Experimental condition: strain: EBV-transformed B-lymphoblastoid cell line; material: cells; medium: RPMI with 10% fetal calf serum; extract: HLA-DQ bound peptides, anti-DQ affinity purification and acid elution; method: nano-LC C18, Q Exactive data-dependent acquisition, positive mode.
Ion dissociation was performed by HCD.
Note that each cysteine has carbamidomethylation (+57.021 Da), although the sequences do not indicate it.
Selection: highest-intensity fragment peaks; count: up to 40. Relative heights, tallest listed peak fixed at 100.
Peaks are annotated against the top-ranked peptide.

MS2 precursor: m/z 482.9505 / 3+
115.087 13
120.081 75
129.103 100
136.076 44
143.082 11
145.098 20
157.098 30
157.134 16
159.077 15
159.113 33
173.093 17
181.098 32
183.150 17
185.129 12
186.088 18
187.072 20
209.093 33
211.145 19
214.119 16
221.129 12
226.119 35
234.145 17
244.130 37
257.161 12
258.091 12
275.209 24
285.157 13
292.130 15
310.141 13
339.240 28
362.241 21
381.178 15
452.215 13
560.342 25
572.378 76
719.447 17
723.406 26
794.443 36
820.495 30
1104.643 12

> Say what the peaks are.
a2 = 129.103 | y5 = 572.378 | imm. F = 120.081 | b3 = 244.130 | b3-H2O = 226.119 | b2 = 157.098 | y7 = 820.495 | internal PLK = 339.240 | y3 = 362.241 | internal PL = 211.145 | internal GGA = 186.088 | internal PL-CO = 183.150 | y6 = 719.447 | y2 = 234.145 | internal VGG = 214.119 | internal VGGA = 285.157 | y11 = 1104.643

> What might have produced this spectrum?
VGSVGGAVTFPLKSK
Confidence: 0.99

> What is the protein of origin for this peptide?
SLAM family member 7 (SLAMF7, Q9NQ25), residues 30 to 44.